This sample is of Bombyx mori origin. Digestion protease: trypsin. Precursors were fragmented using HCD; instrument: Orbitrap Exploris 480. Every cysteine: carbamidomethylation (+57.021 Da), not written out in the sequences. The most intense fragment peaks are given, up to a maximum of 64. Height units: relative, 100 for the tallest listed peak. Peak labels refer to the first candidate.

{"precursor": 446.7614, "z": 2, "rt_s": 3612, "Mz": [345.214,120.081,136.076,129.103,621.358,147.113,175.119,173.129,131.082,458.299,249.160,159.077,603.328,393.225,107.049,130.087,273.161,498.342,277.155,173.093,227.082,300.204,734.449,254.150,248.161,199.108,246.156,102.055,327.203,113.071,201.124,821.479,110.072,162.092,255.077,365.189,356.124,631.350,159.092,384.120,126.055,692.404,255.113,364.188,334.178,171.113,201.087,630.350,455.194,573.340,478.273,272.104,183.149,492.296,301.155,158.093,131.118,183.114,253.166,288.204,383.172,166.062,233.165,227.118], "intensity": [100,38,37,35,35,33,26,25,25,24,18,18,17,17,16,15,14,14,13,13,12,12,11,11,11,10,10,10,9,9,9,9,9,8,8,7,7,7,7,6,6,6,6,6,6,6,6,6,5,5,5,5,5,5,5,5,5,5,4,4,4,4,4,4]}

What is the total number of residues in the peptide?
Its length is 8 residues.

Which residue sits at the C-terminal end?
Lysine, symbol K.

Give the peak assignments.
y1 +K 147.113
y2 +T 248.161
y3 +P 345.214
y4 +L 458.299
y5 +Y 621.358
y6 +L 734.449
y7 +S 821.479
b2 +AS 159.077
y1-18 129.103
y1-17 130.087
y3-18 327.203
b3-18 254.150
a2 131.082
internal PT-28 171.113
internal SL-28 173.129
internal SL-18 183.114
internal PT 199.108
internal SL 201.124
internal LY-28 249.160
internal LY 277.155
internal SLY 364.188
Imm-Y 136.076

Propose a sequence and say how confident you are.
ASLYLPTK (prob. 99%)

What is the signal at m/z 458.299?
That peak, m/z 458.299, is y4: the last 4 residues (LPTK), charge 1+.

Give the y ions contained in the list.
y1, y2, y3, y4, y5, y6 and y7.

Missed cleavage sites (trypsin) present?
No site was missed.

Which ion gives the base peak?
The annotation at m/z 345.214 is y3, which stands for the last 3 residues (PTK), charge 1+.